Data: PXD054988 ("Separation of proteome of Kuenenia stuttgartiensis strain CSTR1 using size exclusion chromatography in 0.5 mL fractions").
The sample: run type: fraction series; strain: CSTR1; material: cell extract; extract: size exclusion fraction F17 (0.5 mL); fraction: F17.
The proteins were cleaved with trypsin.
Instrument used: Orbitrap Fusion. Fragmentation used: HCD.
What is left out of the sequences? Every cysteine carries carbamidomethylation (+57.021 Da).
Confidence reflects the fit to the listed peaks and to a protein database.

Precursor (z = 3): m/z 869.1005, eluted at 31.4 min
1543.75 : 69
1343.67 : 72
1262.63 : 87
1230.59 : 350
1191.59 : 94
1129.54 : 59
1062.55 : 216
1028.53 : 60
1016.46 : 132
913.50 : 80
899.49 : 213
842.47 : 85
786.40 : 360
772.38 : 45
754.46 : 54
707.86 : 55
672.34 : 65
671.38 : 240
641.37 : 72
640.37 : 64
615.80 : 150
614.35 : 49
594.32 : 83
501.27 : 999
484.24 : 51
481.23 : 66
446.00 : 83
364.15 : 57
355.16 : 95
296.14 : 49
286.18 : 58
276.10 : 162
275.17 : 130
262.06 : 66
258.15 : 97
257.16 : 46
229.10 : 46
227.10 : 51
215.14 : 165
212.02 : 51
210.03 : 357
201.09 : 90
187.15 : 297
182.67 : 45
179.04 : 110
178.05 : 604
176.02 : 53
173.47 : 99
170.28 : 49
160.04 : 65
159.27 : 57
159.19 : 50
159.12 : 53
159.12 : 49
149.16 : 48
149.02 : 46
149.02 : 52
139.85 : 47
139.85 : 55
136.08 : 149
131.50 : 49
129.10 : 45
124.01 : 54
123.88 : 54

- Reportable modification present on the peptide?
  The answer is no.

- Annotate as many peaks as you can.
  y2	275.17
y4	501.27
y5	614.35
y6	671.38
y7	786.40
y8	899.49
y9	1062.55
y10	1191.59
y11	1262.63
b2	215.14
b3	286.18
b8	842.47
b9	913.50
b10	1028.53
b12	1230.59
b12²⁺	615.80
b13	1343.67
b13²⁺	672.34
b14²⁺	707.86
b15	1543.75
b15²⁺	772.38
y1-H2O	129.10
y2-H2O	257.16
y2-NH3	258.15
y4-NH3	484.24
a2	187.15
int(AE)	201.09
int(PE)	227.10
int(PEQ)	355.16
int(AEY)	364.15
Y immonium	136.08

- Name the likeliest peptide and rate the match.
  TIAEAEKVADSDIAEYLDGLPEQK
Assignment confidence: 99%

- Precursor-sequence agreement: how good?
  Referenced to the computed m/z of 869.1008, the error is -0.4 ppm.

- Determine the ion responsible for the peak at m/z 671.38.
  The annotation at m/z 671.38 is y6, which stands for the last 6 residues (GLPEQK), charge 1+.